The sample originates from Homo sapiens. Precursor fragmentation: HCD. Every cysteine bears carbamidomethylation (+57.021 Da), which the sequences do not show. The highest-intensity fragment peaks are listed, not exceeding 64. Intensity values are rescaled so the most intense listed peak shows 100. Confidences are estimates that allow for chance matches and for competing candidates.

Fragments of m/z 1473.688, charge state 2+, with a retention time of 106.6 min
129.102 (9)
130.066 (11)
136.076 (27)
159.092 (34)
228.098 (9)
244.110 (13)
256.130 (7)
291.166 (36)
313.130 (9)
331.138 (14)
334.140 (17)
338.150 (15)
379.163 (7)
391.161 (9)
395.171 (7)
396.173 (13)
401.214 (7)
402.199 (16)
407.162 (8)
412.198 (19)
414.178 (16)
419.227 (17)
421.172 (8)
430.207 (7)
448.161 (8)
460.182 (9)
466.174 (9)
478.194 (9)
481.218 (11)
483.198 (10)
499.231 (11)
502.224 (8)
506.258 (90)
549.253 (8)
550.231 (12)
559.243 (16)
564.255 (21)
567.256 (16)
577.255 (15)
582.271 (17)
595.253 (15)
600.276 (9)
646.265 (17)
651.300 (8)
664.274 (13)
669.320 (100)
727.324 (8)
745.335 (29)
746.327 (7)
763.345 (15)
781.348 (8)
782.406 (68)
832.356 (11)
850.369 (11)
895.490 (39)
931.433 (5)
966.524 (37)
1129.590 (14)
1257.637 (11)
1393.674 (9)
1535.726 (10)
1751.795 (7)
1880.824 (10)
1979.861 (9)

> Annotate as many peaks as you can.
y1-H2O = 129.102 | imm(Y) = 136.076 | imm(W) = 159.092 | b2 = 244.110 | y3 = 291.166 | b3-H2O = 313.130 | b3 = 331.138 | internal YSQ = 379.163 | y4-H2O = 401.214 | y4-NH3 = 402.199 | b4-H2O = 414.178 | y4 = 419.227 | internal DQYA = 478.194 | y5 = 506.258 | a5 = 567.256 | b5 = 595.253 | y6-H2O = 651.300 | b6-H2O = 664.274 | y6 = 669.320 | b7-H2O = 763.345 | b7 = 781.348 | y7 = 782.406 | b8-H2O = 850.369 | y8 = 895.490 | y9 = 966.524 | y10 = 1129.590 | y11 = 1257.637 | y13 = 1535.726 | y15 = 1751.795 | y16 = 1880.824

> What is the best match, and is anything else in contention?
WGSTYSVSVVETDYDQYALLYSQGSK - 0.99